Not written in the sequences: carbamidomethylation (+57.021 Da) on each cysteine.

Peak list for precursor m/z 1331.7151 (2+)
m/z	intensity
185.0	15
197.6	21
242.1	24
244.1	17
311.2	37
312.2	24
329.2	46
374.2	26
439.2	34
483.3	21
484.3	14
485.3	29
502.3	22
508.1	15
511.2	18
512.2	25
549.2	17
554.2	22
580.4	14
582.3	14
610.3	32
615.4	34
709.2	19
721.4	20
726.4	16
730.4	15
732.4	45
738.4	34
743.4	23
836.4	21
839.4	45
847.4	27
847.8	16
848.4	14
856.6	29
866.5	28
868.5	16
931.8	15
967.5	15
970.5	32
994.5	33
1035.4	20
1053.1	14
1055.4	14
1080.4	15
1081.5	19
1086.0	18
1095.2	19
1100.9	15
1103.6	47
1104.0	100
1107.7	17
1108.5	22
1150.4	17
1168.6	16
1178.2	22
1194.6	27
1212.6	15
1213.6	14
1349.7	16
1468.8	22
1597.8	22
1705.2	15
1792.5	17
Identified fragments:
ion	m/z
y2-NH3	244.1
b3-H2O	311.2
b3	329.2
y3	374.2
b4-H2O	439.2
y4-NH3	485.3
y4	502.3
b5	554.2
y5	615.4
b7-NH3	721.4
y6-NH3	726.4
b7	738.4
y6	743.4
b8	839.4
y7	856.6
b9	967.5
y8	970.5
y9-H2O	1081.5
y19++	1104.0
b11	1194.6
y10	1212.6
y10 M+1	1213.6
y12	1468.8
Possible identities:
- QSIQPPSTQVQQQIENIQLQINK - 99%
Modifications: none
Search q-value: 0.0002
Source protein: YlqD protein (Tery_1830, Q114I8)
Observed mass: 2661.416 Da
Stretches of unproven order: Q1-I3, P6-S7, V10-Q11, I14-E15, I21-K23

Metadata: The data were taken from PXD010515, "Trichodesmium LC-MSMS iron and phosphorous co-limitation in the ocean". Sample origin: Trichodesmium erythraeum IMS101. Experimental condition: strain: IMS101. Digestion: trypsin. Acquisition instrument: Orbitrap Fusion. Low-resolution MS/MS; allow 0.5 m/z on fragment masses.